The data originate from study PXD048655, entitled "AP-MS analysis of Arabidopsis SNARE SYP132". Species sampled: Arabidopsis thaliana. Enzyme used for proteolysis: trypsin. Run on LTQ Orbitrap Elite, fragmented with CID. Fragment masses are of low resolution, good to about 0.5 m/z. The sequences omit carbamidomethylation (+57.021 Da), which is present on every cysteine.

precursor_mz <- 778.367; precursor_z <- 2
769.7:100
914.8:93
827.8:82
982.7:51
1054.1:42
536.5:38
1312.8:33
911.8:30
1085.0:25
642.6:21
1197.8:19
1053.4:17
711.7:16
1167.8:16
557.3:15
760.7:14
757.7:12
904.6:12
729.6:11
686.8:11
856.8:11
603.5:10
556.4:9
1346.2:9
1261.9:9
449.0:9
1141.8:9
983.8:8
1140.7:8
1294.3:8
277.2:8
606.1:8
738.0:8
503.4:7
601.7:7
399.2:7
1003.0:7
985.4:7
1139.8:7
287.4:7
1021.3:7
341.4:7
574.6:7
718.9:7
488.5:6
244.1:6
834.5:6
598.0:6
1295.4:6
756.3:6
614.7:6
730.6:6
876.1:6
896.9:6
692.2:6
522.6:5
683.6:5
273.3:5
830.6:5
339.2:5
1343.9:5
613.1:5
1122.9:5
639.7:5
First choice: NEDGSAAEFVFELK
Conf.: 99%
Competing matches: none close
Mods: none
Elemental formula: C69H102N16O25
Calculated mass: 1554.7202 Da
Share of listed intensity explained: 38%
Cleavages seen: 8 of 13
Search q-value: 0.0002
Neutral mass: 1554.719 Da
Residues whose order the peaks leave open: N1-E2, E8-V10, E12-K14
Ions assigned: b3-H2O+ 341.4 | b4-NH3+ 399.2 | b5+ 503.4 | y4+ 536.5 | b6-H2O+ 556.4 | b6-NH3+ 557.3 | precursor-H2O++ 769.7 | b9-NH3+ 904.6 | y7+ 911.8 | y8+ 982.7 | y8+ 13C 983.8 | a11+ 1139.8 | y10+ 1140.7 | b11+ 1167.8 | y11+ 1197.8 | y12+ 1312.8